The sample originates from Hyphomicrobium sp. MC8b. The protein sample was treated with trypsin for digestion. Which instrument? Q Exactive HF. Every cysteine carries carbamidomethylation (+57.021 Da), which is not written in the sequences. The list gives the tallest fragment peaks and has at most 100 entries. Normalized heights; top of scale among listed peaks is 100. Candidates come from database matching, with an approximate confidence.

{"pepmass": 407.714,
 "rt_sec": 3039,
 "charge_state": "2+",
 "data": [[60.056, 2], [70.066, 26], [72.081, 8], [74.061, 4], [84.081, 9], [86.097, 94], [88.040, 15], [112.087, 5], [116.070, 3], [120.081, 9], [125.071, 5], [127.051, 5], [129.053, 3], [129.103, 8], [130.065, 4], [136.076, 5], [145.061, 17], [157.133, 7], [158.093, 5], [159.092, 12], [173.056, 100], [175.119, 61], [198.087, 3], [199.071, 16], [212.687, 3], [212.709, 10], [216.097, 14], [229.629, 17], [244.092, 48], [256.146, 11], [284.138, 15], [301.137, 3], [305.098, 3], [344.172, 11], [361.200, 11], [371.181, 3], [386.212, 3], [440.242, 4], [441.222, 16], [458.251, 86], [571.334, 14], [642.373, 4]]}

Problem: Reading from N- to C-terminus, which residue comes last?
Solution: R, arginine.

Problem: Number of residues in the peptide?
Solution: 7 residues.

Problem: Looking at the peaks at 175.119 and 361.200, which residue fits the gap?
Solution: The step is 186.081; tryptophan (W) has residue mass 186.079 and matches it.

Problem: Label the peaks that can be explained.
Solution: 70.066 [imm. P]; 86.097 [imm. L/I]; 88.040 [a1]; 112.087 [imm. R-NH3]; 145.061 [a2]; 158.093 [y1-NH3]; 159.092 [imm. W]; 173.056 [b2]; 175.119 [y1]; 216.097 [a3]; 244.092 [b3]; 256.146 [internal PW-CO]; 284.138 [internal PW]; 344.172 [y2-NH3]; 361.200 [y2]; 440.242 [y3-H2O]; 441.222 [y3-NH3]; 458.251 [y3]; 571.334 [y4]; 642.373 [y5]

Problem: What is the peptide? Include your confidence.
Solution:
1. DGALPWR | 99%

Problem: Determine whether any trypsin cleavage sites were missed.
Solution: There are none.

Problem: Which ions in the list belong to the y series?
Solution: y1, y2, y3, y4 and y5.

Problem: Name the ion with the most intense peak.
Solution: m/z 173.056 is assigned as b2, that is, the first 2 residues (DG), charge 1+.

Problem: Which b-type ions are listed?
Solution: b2 and b3.